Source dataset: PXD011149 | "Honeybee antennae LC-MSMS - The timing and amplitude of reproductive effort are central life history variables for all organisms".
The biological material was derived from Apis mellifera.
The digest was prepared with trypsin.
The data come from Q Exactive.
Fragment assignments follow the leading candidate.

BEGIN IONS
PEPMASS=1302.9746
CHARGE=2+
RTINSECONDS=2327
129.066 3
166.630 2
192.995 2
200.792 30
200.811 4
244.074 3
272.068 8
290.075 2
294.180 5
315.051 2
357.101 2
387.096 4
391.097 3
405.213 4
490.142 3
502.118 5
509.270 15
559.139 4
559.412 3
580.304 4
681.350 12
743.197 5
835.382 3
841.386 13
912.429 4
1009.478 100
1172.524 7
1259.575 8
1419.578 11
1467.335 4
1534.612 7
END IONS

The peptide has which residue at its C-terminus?
Lysine (K)

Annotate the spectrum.
294.180 [y2 +FK], 509.270 [y4 +SQ], 580.304 [y5 +A], 681.350 [y6 +T], 841.386 [y7 +C[Carbamidomethyl]], 912.429 [y8 +A], 1009.478 [y9 +P], 1172.524 [y10 +Y], 1259.575 [y11 +S], 1419.578 [y12 +C[Carbamidomethyl]], 1534.612 [y13 +D], 290.075 [b2 +EC[Carbamidomethyl]], 405.213 [y3-17], 272.068 [b2-18], 387.096 [b3-18], 502.118 [b4-18], 559.139 [b5-18]

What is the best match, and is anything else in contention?
EC[Carbamidomethyl]DDGSDEYDC[Carbamidomethyl]SYPAC[Carbamidomethyl]TASQFK (secure)

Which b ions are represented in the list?
b2.

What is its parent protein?
Basement membrane-specific heparan sulfate proteoglycan core protein isoform X32 (LOC409722, A0A7M7MMJ1), residues 427 to 448.

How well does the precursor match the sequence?
Calculated m/z: 1302.9754; error: -0.6 ppm.